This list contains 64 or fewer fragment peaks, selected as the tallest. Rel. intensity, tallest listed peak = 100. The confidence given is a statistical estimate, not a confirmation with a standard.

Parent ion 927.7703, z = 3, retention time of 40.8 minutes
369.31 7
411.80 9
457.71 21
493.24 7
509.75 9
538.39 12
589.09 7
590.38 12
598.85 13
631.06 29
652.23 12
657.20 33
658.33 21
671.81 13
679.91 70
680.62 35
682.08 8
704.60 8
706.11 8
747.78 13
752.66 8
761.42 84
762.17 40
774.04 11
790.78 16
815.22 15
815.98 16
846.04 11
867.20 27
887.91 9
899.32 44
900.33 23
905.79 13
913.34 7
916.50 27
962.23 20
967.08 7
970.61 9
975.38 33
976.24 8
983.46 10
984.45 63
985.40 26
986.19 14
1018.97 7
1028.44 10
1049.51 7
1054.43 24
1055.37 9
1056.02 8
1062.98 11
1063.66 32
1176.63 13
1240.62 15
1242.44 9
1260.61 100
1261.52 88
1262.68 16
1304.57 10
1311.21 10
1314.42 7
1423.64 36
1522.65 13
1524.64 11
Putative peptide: [TMTpro]-HDNQGGAPNYYPNSFSAPEQQR
Estimated confidence: 90%
PTMs: a TMTpro tag on the N-terminus
Calculated mass: 2780.2864 Da
Precursor error: +1.0 ppm
Bonds covered: 10 of 21
From protein: Catalase (Cat, P24270)
Protein positions: 395-416
Precursor neutral mass: 2780.289 Da
Fragment assignments:
369.31 7 ?
411.80 9 ?
457.71 21 ?
493.24 7 b7^2+
509.75 9 ?
538.39 12 ?
589.09 7 ?
590.38 12 ?
598.85 13 ?
631.06 29 y11^2+
652.23 12 ?
657.20 33 y5
658.33 21 ?
671.81 13 ?
679.91 70 b10^2+
680.62 35 ?
682.08 8 ?
704.60 8 ?
706.11 8 ?
747.78 13 ?
752.66 8 ?
761.42 84 b11^2+
762.17 40 ?
774.04 11 ?
790.78 16 ?
815.22 15 y7
815.98 16 ?
846.04 11 ?
867.20 27 b13^2+
887.91 9 ?
899.32 44 y15^2+
900.33 23 ?
905.79 13 ?
913.34 7 b6
916.50 27 ?
962.23 20 y8
967.08 7 ?
970.61 9 ?
975.38 33 b15-18^2+ or b15-17^2+
976.24 8 ?
983.46 10 ?
984.45 63 b7
985.40 26 b7 isotope
986.19 14 ?
1018.97 7 ?
1028.44 10 ?
1049.51 7 y9
1054.43 24 ?
1055.37 9 ?
1056.02 8 y19^2+
1062.98 11 b17^2+
1063.66 32 ?
1176.63 13 ?
1240.62 15 ?
1242.44 9 ?
1260.61 100 y11
1261.52 88 y11 isotope
1262.68 16 ?
1304.57 10 b21^2+
1311.21 10 ?
1314.42 7 ?
1423.64 36 y12
1522.65 13 ?
1524.64 11 ?

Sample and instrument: The biological source of the sample is Mus musculus. A TMTpro 16-plex reference sample built from liver proteomes of eight genetically divergent mouse strains serves as a standard to measure reporter-ion interference, using peptides carrying strain-specific missense variants. The same mixed standard was injected in triplicate with three acquisition methods (high-resolution MS2, SPS-MS3, real-time-search MS3), each with and without FAIMS ion mobility. Sample details: material: liver; mixed channels: liver from 8 mouse strains (129S1/SvImJ, A/J, C57BL/6J, CAST/EiJ, NOD/ShiLtJ, NZO/HlLtJ, PWK/PhJ, WSB/EiJ). The peptides result from digestion with trypsin. Fragmentation by CID; spectra measured on Orbitrap Eclipse. MS2 resolution: low (0.5 m/z tolerance).